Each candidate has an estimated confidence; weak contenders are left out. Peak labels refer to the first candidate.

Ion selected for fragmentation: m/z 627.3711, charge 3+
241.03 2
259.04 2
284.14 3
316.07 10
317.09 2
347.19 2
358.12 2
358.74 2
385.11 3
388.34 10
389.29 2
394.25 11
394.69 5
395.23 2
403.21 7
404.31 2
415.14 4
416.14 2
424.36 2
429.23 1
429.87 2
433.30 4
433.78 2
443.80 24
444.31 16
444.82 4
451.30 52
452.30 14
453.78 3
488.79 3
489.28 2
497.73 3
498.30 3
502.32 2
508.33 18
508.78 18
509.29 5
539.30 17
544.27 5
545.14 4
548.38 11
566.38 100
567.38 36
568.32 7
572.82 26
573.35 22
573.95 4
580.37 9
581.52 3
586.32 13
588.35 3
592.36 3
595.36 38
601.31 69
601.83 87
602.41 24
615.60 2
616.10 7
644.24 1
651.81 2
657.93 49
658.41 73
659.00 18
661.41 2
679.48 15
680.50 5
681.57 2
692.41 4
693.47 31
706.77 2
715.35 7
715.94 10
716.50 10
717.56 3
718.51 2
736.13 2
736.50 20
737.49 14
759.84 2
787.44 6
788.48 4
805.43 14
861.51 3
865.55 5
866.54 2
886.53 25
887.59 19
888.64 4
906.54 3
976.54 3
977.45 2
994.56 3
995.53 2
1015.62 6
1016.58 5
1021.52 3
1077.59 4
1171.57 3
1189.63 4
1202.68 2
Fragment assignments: [(451.30, "y1+ +K[+304.2071]"), (566.38, "y2+ +D"), (679.48, "y3+ +L"), (736.50, "y4+ +G"), (865.55, "y5+ +E"), (994.56, "y6+ +E"), (497.73, "y6++"), (588.35, "b3+ +[+304.2071]-VAL"), (716.50, "b4+ +Q"), (787.44, "b5+ +A"), (394.25, "b5++"), (886.53, "b6+ +V"), (443.80, "b6++"), (1015.62, "b7+ +E"), (508.33, "b7++"), (572.82, "b8++ +E"), (601.83, "b9++ +G"), (657.93, "b10++ +L"), (548.38, "y2-H2O+"), (661.41, "y3-H2O+"), (976.54, "y6-H2O+"), (452.30, "y1+ M+1"), (567.38, "y2+ M+1"), (680.50, "y3+ M+1"), (717.56, "b4+ M+1"), (866.54, "y5+ M+1"), (977.45, "y6-H2O+ M+1"), (995.53, "y6+ M+1")]
Best candidate: [+304.2071]-VALQAVEEGLDK[+304.2071] - 99%
Cleavages seen: 9 of 11
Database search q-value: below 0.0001
Protein: 3-isopropylmalate dehydratase large subunit (leuC, A0ABY3WIP8)
Measured neutral mass: 1879.091 Da
Stretches of unproven order: V1-L3

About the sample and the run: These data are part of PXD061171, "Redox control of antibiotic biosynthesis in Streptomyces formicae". Sampled organism(s): Streptomyces formicae. Sample conditions: material: whole-cell biomass; medium: SFM agar; time: 5 days growth. Digestion of the proteins employed trypsin. Acquisition details: instrument Orbitrap Eclipse, fragmentation CID. Expect fragment mass errors of up to 0.5 m/z.